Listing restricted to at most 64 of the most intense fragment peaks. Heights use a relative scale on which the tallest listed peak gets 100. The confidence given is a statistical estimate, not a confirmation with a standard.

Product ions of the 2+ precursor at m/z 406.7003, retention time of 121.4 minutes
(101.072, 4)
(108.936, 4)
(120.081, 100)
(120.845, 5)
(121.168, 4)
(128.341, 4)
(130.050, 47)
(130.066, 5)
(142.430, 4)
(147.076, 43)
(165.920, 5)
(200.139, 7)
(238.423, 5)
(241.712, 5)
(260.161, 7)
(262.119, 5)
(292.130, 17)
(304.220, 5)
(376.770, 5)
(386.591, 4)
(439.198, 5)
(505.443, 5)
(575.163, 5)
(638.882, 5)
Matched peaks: 147.076 -> y1, 260.161 -> y2, 292.130 -> b3, 439.198 -> b4, 130.050 -> y1-NH3, 262.119 -> FN internal, 101.072 -> imm Q, 120.081 -> imm F
Proposed sequence: SGFFNLQ [95%]
PTMs: none
Formula: C38H53N9O11
Calculated monoisotopic mass: 811.3865 Da
Precursor mass error: -0.5 ppm
Share of listed intensity explained: 75%
Backbone bonds with an ion: 4 of 6
Protein: Laminin subunit alpha-2 (LAMA2, P24043)
Residues: 502-508
Species: Homo sapiens
Precursor neutral mass: 811.386 Da
Specificity: one end was not made by the enzyme
Residues whose order the peaks leave open: S1-F3

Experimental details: The biological source of the sample is Homo sapiens. Conditions of this sample: material: brain microvessels; extract: tryptic peptides (FASP). The enzyme used for digestion was trypsin. Data were collected with HCD fragmentation on Q Exactive HF.